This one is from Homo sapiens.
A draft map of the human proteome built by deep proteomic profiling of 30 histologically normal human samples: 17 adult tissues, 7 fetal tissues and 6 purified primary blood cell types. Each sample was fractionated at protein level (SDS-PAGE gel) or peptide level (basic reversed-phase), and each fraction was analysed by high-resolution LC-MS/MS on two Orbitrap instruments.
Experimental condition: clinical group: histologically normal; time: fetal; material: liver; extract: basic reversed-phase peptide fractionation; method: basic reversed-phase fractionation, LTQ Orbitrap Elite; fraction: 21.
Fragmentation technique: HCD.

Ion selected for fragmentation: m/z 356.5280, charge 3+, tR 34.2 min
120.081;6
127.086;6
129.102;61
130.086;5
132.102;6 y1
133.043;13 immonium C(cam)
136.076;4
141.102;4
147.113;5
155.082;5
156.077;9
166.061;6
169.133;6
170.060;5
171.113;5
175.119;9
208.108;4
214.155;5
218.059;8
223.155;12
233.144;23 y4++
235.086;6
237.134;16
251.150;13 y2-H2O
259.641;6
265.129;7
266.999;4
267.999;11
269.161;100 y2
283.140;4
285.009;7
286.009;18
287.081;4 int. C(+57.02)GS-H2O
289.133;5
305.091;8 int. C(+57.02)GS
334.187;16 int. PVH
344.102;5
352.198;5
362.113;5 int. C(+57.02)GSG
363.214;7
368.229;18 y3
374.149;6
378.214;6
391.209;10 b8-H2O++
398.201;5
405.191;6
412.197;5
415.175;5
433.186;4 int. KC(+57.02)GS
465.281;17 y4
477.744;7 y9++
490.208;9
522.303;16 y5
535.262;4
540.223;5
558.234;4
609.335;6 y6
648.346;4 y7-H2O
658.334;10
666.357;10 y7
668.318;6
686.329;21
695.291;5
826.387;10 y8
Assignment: LKC(+57.02)GSGPVHI (very high)
Precursor mass error: +2.6 ppm
Matched intensity: 45%
Cleavages seen: 9 of 9
Protein: Nucleophosmin (NPM1, P06748)
Observed mass: 1066.562 Da
Order taken from the database: none